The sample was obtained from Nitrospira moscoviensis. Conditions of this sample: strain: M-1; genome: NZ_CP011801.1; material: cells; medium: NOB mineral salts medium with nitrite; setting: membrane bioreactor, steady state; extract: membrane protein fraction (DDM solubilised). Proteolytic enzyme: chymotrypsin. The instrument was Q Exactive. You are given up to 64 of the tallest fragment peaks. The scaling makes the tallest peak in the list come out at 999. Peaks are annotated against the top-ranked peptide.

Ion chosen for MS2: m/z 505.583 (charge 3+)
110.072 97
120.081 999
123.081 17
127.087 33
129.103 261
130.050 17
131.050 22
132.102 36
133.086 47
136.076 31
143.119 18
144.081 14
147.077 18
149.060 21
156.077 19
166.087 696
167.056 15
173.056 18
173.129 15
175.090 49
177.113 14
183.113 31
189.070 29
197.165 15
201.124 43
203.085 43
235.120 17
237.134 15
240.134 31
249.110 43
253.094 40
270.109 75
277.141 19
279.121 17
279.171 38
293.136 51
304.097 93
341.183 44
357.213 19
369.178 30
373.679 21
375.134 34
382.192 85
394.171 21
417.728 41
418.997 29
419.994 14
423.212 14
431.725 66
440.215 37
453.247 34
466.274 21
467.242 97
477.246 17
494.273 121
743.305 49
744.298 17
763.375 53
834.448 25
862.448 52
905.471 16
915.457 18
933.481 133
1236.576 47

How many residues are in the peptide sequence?
Peptide length = 14 residues.

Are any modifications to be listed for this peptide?
Modifications to report: none.

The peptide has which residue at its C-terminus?
It is phenylalanine (F).

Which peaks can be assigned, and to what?
y1 166.09
y2 279.17
b3 357.21
b4 494.27
b7 763.38
b7++ 382.19
b8 862.45
b8++ 431.73
b9 933.48
b9++ 467.24
b12 1236.58
b4-NH3 477.25
b7-NH3++ 373.68
b8-NH3++ 423.21
a8 834.45
GD internal 173.06
AM-CO internal 175.09
MG internal 189.07
AM internal 203.09
HP internal 235.12
DH internal 253.09
PGD internal 270.11
MGD internal 304.10
PGDV internal 369.18
AMGD internal 375.13
PGDVA internal 440.22
imm(H) 110.07
imm(F) 120.08

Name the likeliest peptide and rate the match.
KLDHPGDVAMGDLF
Estimated confidence: secure

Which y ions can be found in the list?
y1 and y2.

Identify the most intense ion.
That peak, m/z 120.081, is imm(F): the immonium ion of phenylalanine.